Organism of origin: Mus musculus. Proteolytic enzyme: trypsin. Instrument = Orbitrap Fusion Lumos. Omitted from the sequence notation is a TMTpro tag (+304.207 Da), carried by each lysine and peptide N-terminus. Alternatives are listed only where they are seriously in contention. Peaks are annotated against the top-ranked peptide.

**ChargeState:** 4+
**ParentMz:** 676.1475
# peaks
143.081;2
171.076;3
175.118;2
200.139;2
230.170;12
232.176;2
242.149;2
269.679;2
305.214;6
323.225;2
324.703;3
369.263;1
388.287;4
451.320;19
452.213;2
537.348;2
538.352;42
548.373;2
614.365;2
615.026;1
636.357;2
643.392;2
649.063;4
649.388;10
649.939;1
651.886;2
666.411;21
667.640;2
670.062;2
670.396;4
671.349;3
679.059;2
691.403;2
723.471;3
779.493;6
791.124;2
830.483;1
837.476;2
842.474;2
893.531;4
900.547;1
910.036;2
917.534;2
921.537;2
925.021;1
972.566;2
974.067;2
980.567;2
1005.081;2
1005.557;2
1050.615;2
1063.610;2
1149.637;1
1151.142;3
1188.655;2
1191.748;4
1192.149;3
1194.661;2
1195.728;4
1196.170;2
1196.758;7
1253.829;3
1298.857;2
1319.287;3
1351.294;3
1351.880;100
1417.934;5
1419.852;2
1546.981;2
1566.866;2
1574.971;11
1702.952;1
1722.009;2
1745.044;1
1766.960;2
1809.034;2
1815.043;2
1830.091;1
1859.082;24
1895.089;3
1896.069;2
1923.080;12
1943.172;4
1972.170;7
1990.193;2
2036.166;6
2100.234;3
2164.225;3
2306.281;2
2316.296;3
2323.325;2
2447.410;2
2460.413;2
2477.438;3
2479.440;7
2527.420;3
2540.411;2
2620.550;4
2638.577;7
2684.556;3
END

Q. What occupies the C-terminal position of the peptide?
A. Lysine, written K.

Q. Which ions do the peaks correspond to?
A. [(451.320, "y1 +K"), (538.352, "y2 +S"), (269.679, "y2++"), (666.411, "y3 +Q"), (779.493, "y4 +L"), (893.531, "y5 +N"), (980.567, "y6 +S"), (369.263, "b1++ +K"), (1298.857, "b3 +KE"), (649.939, "b3++"), (723.471, "b4++ +F"), (1574.971, "b5 +E"), (1722.009, "b6 +M[Oxidation]"), (1809.034, "b7 +S"), (1923.080, "b8 +N"), (2036.166, "b9 +L"), (2164.225, "b10 +Q"), (649.388, "y3-NH3"), (324.703, "y3-H2O++"), (1063.610, "y7-CH4SO"), (1745.044, "b7-CH4SO"), (1859.082, "b8-CH4SO"), (1972.170, "b9-CH4SO"), (2100.234, "b10-CH4SO"), (1546.981, "a5"), (1895.089, "a8"), (1351.294, "prec++"), (305.214, "intact tag")]

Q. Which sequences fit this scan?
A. KKEFEM[Oxidation]SNLQSK
Est. probability: 0.99

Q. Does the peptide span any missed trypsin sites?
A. Cleavage was missed after K1 and K2, for a total of 2.